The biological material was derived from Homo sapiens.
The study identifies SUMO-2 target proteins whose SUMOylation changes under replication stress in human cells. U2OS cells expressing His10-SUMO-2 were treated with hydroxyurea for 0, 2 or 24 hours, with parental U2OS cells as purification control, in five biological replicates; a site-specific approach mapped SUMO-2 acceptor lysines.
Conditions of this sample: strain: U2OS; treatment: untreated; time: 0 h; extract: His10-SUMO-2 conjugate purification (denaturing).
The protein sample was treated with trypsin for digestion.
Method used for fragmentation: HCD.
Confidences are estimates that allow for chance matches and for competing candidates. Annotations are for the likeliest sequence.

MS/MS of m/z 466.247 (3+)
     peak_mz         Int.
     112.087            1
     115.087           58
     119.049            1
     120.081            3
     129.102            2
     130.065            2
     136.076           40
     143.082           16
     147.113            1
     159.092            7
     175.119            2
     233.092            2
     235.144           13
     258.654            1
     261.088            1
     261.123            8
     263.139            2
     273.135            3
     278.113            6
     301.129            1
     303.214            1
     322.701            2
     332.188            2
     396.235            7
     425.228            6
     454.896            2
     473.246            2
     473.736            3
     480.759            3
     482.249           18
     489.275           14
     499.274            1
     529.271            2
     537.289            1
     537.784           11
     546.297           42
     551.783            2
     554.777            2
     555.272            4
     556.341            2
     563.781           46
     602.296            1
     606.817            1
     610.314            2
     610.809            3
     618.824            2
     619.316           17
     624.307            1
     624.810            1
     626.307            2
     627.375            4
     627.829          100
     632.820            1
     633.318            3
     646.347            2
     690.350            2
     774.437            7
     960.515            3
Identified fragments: 147.113 (y1 +K), 303.214 (y2 +R), 322.701 (y5²⁺ +ANR), 396.235 (y6²⁺ +F), 489.275 (y7²⁺ +W), 546.297 (y8²⁺ +N), 627.829 (y9²⁺ +Y), 143.082 (b1 +(carb)-V), 129.102 (y1-H2O), 774.437 (y6-NH3), 960.515 (y7-NH3), 480.759 (y7-NH3²⁺), 537.784 (y8-NH3²⁺), 619.316 (y9-NH3²⁺), 115.087 (a1), 273.135 (int. NW-CO), 278.113 (int. YN), 301.129 (int. NW), 112.087 (imm(R-NH3)), 120.081 (imm(F)), 136.076 (imm(Y)), 159.092 (imm(W))
Call: (carb)-VYNWFANRRK - 0.99
Formula: C64H93N21O15
Theoretical neutral mass: 1395.7160 Da
Intensity explained: 70%
Cleavages seen: 7 of 9
Observed mass: 1395.719 Da